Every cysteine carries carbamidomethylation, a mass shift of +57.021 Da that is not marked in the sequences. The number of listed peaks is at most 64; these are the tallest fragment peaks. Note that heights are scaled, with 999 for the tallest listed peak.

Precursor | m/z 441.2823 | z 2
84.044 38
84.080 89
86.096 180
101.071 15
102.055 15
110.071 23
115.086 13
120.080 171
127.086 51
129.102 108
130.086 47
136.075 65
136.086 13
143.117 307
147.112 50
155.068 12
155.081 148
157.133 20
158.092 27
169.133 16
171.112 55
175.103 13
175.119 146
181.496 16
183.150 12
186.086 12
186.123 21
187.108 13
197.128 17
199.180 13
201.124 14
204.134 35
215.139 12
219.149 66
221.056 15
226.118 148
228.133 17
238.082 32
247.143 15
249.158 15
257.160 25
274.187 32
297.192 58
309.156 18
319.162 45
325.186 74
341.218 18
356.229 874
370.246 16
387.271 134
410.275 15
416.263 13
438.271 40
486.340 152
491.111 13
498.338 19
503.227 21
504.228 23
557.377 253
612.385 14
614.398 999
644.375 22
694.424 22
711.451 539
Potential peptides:
1) AVPGAVLVR (very high)
Modifications: none; Theoretical neutral mass: 880.5494 Da; Mass error: +0.7 ppm; Intensity explained: 79%; Backbone bonds with an ion: 7 of 8; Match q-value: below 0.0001; Protein: Uncharacterized protein (KIW84_020076, A0A9D4Y4R5); Taxon: Pisum sativum; Observed mass: 880.550 Da; Order taken from the database: A1-V2
Marked peaks: 86.096 (Imm-L/I); 127.086 (int(PG-CO)); 143.117 (a2+); 155.081 (int(PG)); 158.092 (y1-NH3+); 169.133 (int(VP-CO)); 171.112 (b2+); 175.119 (y1+); 197.128 (int(VP)); 226.118 (int(PGA)); 228.133 (int(GAV)); 257.160 (y2-NH3+); 274.187 (y2+); 297.192 (a4+); 325.186 (b4+); 341.218 (int(GAVL)); 356.229 (y7++); 370.246 (y3-NH3+); 387.271 (y3+); 438.271 (int(PGAVL)); 486.340 (y4+); 557.377 (y5+); 614.398 (y6+); 694.424 (y7-NH3+); 711.451 (y7+)

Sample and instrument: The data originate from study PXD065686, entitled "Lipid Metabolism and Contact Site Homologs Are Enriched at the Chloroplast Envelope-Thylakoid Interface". Sample from Lathyrus oleraceus. Recorded for this sample: material: chloroplast membrane fraction; extract: sucrose gradient membrane fraction, in-gel tryptic digest. The peptides result from digestion with trypsin. Analysis was carried out on Orbitrap Eclipse.